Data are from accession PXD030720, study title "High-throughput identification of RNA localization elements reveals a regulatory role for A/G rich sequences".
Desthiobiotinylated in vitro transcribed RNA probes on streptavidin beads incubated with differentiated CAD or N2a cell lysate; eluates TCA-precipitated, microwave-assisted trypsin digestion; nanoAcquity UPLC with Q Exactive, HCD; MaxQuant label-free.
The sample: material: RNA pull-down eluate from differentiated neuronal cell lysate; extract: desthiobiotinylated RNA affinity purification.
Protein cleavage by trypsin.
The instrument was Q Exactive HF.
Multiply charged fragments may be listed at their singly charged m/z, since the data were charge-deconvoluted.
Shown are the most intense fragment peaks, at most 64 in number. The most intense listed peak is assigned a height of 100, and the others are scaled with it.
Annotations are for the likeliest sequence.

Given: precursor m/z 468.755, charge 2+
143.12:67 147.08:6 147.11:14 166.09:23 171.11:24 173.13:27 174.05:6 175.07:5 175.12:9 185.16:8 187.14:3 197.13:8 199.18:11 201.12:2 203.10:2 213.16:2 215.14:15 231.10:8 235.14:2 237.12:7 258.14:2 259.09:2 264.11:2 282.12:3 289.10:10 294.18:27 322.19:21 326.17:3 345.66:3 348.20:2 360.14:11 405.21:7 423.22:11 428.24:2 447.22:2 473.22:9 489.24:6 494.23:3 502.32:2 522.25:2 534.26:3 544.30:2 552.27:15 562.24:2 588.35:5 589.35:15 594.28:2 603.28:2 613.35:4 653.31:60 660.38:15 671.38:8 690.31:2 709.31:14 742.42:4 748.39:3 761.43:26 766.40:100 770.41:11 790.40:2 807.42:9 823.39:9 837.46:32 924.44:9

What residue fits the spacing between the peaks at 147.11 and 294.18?
The gap equals 147.07 and corresponds to phenylalanine (F), which has a residue mass of 147.07.

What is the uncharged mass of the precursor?
The m/z less the proton mass (1.00728), all multiplied by 2, is 935.495 Da.

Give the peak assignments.
147.11 is y1 +K | 294.18 is y2 +F | 423.22 is y3 +E | 552.27 is y4 +E | 653.31 is y5 +T | 766.40 is y6 +I | 171.11 is b2 +AV | 790.40 is b7 | 405.21 is y3-H2O | 534.26 is y4-H2O | 748.39 is y6-H2O | 143.12 is a2 | 185.16 is internal-VI-CO | 187.14 is internal-IT-CO | 197.13 is internal-IT-H2O | 203.10 is internal-TE-CO | 213.16 is internal-VI | 215.14 is internal-IT | 231.10 is internal-TE | 259.09 is internal-EE | 360.14 is internal-TEE | 473.22 is internal-ITEE

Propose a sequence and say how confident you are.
{"AVITEEFK": "99%"}

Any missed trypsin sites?
No, none.

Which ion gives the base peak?
The ion y6 gives the peak at m/z 766.40; it corresponds to the last 6 residues (ITEEFK), charge 1+.